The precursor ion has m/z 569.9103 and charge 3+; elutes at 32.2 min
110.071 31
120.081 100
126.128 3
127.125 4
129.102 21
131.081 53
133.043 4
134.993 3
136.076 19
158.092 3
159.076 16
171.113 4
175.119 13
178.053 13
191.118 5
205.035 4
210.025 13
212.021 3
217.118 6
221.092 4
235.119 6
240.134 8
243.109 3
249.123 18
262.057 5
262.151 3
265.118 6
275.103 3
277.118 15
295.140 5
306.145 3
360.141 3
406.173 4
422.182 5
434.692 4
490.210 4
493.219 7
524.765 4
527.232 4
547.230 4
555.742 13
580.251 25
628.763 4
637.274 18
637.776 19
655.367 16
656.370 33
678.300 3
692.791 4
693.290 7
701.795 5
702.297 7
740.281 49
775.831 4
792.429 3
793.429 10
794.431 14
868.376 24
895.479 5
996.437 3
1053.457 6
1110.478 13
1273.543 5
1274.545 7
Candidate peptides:
1) SAFEYGGQKC(cam)SAC(cam)SR (99%)
Formula: C69H106N22O25S2; Error: -2.9 ppm; Bonds covered: 13 of 14; From protein: Delta-1-pyrroline-5-carboxylate dehydrogenase, mitochondrial (Aldh4a1, Q8CHT0); Residues the ladder does not order: S1-A2
Annotation:
  120.081 F immonium
  131.081 a2
  740.281 y6
  580.251 y5
  868.376 y7
  637.776 y11^2 iso1
  136.076 Y immonium
  249.123 internal FE-28
  637.274 y11^2
  159.076 b2
  277.118 internal FE
  1110.478 y10
  175.119 y1
  555.742 y10^2
  693.290 y12-18^2 iso1
  702.297 y12^2 iso1
  1274.545 y11 iso1
  493.219 y4
  1053.457 y9
  422.182 y3
  701.795 y12^2
  1273.543 y11
  692.791 y12-18^2
  221.092 internal YG
  406.173 internal YGGQ
  628.763 y11-17^2
  434.692 y7^2
  490.210 y8-17^2
  547.230 y10-17^2
  133.043 C(cam) immonium
  527.232 y9^2
  306.145 b3
  243.109 internal GGQ
  158.092 y1-17
  996.437 y8
  262.151 y2

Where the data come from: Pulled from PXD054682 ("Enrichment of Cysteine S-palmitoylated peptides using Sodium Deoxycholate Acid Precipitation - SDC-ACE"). The study's record names Acyrthosiphon pisum and Mus musculus. Recorded for this sample: material: tissue membrane protein fraction (pooled TMT mix of six tissues); tmt channels: kidney, heart, brain, liver, brown adipose tissue, white adipose tissue (2 replicates each), tissue mixture; extract: SDC-ACE enriched de-palmitoylated peptides; method: TMTpro labelling, high pH RP fractionation, Orbitrap Exploris 480, HCD; fraction: high pH fraction 03. Proteins were digested with trypsin. Fragmented using HCD.